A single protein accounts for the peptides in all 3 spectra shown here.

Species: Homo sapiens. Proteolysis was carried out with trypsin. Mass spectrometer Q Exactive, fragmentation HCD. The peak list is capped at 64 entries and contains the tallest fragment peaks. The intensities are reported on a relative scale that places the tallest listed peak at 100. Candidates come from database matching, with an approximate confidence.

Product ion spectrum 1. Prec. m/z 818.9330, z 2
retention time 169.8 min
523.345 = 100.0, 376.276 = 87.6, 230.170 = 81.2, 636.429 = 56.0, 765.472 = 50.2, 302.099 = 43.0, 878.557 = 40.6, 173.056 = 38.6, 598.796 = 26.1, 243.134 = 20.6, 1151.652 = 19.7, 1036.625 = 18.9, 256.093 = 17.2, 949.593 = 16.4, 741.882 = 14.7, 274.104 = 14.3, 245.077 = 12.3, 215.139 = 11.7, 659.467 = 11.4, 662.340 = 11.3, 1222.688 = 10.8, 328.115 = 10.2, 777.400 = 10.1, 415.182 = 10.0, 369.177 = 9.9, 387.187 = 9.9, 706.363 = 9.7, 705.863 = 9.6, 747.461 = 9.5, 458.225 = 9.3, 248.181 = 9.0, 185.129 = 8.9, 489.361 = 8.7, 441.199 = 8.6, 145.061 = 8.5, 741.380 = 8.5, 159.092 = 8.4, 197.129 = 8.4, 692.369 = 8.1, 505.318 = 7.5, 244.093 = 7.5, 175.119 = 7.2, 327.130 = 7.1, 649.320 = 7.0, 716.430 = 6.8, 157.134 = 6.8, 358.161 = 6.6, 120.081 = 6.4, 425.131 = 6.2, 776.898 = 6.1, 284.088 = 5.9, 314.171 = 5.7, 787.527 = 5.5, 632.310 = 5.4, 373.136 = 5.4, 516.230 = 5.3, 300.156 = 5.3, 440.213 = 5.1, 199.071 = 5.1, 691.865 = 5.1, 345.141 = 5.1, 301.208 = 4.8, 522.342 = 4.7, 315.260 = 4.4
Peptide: GDELADSALEIFK(+229.16) (99%)
Fragment ions: F immonium = 120.08; a2 = 145.06; int(LA-CO) = 157.13; b2 = 173.06; int(LA) = 185.13; int(EL-CO) = 215.14; whole tag = 230.17; int(EL) = 243.13; int(DE) = 245.08; a3 = 274.10; b3-H2O = 284.09; int(LAD) = 300.16; b3 = 302.10; int(ELA) = 314.17; int(ADSA) = 345.14; int(DEL) = 358.16; y1 = 376.28; a4 = 387.19; b4 = 415.18; y2 = 523.35; y3 = 636.43; y4-H2O = 747.46; y4 = 765.47; y5 = 878.56; y6 = 949.59; y7 = 1036.63; y8 = 1151.65; y9 = 1222.69

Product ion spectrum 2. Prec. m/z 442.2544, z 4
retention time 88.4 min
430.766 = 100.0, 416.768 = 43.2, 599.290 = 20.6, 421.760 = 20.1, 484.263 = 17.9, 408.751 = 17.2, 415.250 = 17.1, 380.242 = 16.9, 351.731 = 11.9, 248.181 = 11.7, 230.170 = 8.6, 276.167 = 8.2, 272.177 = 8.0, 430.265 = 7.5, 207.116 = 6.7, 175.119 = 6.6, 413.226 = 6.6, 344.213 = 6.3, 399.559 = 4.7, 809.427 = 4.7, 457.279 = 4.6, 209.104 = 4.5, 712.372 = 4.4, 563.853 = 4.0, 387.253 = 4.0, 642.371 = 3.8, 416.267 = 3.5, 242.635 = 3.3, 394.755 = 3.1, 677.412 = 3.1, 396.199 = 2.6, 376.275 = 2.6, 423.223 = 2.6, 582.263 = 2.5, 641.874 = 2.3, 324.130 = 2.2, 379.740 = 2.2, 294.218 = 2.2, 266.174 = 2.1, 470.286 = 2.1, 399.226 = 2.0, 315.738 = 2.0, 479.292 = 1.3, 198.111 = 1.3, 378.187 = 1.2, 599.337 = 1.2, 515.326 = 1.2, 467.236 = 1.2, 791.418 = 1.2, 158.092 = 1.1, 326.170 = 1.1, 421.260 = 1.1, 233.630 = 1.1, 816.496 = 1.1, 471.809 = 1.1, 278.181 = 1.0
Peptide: (+229.16)-K(+229.16)DGTPPIDAHTR (99%)
Fragment ions: y1-NH3 = 158.09; y1 = 175.12; y3-H2O++ = 198.11; y3++ = 207.12; int(AH) = 209.10; whole tag = 230.17; y4-H2O++ = 233.63; y4++ = 242.64; y2 = 276.17; b1++ = 294.22; int(DAH) = 324.13; int(PID) = 326.17; b2++ = 351.73; b3++ = 380.24; y3-NH3 = 396.20; y3 = 413.23; b4-H2O++ = 421.76; int(PPID) = 423.22; b4++ = 430.77; y4-NH3 = 467.24; b5-H2O++ = 470.29; b5++ = 479.29; y4 = 484.26; y5-NH3 = 582.26; y5 = 599.29; b8++ = 641.87; y6 = 712.37; y7-H2O = 791.42; y7 = 809.43

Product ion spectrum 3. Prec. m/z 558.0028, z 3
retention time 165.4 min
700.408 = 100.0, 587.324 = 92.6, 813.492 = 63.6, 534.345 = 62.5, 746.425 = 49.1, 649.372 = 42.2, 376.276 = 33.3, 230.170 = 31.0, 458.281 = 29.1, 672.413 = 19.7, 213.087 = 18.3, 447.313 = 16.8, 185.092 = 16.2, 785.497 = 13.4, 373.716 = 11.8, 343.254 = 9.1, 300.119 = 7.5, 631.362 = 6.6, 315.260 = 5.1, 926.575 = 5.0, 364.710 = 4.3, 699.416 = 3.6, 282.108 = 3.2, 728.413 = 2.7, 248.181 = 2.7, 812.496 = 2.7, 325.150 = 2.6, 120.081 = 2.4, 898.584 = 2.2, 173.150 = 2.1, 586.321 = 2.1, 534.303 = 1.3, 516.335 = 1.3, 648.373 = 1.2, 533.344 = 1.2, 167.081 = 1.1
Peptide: (+229.16)-IDELLIPDSAK(+229.16) (99%)
Fragment ions: int(PD-CO) = 185.09; int(PD) = 213.09; whole tag = 230.17; int(PDS-H2O) = 282.11; int(PDS) = 300.12; a1 = 315.26; b1 = 343.25; y5-H2O++ = 364.71; y5++ = 373.72; y1 = 376.28; y2 = 447.31; b2 = 458.28; y3-H2O = 516.34; y3 = 534.35; b3 = 587.32; y4-H2O = 631.36; y4 = 649.37; a4 = 672.41; b4 = 700.41; y5-H2O = 728.41; y5 = 746.43; a5 = 785.50; b5 = 813.49; a6 = 898.58; b6 = 926.58

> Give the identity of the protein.
Transforming growth factor-beta-induced protein ig-h3 (TGFBI, Q15582).

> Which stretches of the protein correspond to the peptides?
IDELLIPDSAK (367-377), KDGTPPIDAHTR (421-432), GDELADSALEIFK (643-655).

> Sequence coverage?
36/683 residues (5%).